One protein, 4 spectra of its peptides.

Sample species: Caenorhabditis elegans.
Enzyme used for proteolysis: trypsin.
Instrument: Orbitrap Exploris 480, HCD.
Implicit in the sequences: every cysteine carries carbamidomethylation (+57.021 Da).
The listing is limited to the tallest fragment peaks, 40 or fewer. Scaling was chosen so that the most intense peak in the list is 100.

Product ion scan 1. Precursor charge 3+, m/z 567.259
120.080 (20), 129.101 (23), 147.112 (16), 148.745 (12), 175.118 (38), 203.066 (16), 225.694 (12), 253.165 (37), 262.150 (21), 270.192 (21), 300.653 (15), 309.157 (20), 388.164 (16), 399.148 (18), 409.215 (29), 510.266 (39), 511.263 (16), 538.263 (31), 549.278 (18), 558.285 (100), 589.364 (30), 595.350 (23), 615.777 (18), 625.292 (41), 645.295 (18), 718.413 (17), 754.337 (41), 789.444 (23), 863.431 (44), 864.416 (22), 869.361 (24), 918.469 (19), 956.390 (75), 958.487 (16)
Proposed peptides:
- EKNCIVSDEDTFSR (confidence 99%)
Fragment annotation:
imm(F) 120.08
y1+ 175.12
y2+ 262.15
internal-NCI 388.16
y3+ 409.22
y4+ 510.27
y5+ 625.29
b5+ 645.30
y6+ 754.34
y7+ 869.36
y8+ 956.39

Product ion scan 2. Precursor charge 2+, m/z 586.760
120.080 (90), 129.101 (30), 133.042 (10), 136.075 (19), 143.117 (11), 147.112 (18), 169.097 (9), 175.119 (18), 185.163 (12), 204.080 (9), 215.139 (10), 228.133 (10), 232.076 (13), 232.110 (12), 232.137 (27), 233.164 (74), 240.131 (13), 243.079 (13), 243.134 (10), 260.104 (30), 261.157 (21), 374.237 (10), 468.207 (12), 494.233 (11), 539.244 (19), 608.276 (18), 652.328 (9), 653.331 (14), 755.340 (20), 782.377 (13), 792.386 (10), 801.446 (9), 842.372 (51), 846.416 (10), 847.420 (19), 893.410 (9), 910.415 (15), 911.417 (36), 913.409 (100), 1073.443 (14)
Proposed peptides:
- VCASFNFDGR (confidence 99%)
Fragment annotation:
imm(F) 120.08
imm(C(cam)) 133.04
y1+ 175.12
a2+ 232.11
y2+ 232.14
b2+ 260.10
y4+ 494.23
y5+ 608.28
y6+ 755.34
y7+ 842.37
y8+ 913.41
y9+ 1073.44

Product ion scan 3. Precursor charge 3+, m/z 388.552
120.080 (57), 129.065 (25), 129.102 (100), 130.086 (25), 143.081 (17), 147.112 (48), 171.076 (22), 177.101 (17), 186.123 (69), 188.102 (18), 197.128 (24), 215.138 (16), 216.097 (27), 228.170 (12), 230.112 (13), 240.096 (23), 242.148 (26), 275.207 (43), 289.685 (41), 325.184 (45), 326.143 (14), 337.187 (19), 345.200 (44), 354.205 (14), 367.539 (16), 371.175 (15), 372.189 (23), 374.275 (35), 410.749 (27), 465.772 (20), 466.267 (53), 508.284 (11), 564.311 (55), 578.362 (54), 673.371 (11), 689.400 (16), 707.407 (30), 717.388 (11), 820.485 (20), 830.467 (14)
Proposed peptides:
- NTQLEGFVKK (confidence 99%)
Fragment annotation:
imm(F) 120.08
y1-H2O+ 129.10
y1-NH3+ 130.09
y1+ 147.11
a2+ 188.10
b2+ 216.10
internal-VK 228.17
internal-TQ 230.11
internal-QL 242.15
y2+ 275.21
y5++ 289.69
b3-H2O+ 326.14
y6-H2O++ 345.20
y6++ 354.21
y3+ 374.28
y7++ 410.75
y8-H2O++ 465.77
y8-NH3++ 466.27
y5+ 578.36
y6-H2O+ 689.40
y6+ 707.41
y7+ 820.49

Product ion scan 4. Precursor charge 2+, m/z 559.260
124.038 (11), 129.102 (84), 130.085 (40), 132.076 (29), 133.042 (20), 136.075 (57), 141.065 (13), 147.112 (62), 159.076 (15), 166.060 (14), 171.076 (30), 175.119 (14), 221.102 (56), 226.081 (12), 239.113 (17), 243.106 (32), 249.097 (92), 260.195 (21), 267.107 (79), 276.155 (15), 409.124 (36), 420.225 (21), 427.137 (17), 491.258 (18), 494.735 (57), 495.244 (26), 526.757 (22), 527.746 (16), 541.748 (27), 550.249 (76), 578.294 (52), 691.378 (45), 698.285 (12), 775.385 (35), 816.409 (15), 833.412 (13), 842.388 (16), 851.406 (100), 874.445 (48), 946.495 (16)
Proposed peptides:
- EHCLSACLK (confidence 99%)
Fragment annotation:
y1-H2O+ 129.10
y1-NH3+ 130.09
imm(C(cam)) 133.04
internal-SA-H2O 141.07
y1+ 147.11
internal-SA 159.08
a2+ 239.11
b2-H2O+ 249.10
y2+ 260.20
b2+ 267.11
b3-H2O+ 409.12
y3+ 420.23
b3+ 427.14
y4+ 491.26
y8++ 494.74
parent-H2O++ 550.25
y5+ 578.29
y6+ 691.38
b6+ 698.29
y7+ 851.41

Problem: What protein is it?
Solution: PAN domain protein (noah-2, Q9XUE5).

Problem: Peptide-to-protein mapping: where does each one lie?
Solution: VCASFNFDGR (70-79), NTQLEGFVKK (134-143), EHCLSACLK (151-159), EKNCIVSDEDTFSR (265-278).

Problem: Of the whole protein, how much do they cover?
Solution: Out of 741 residues, 43; that is 6%.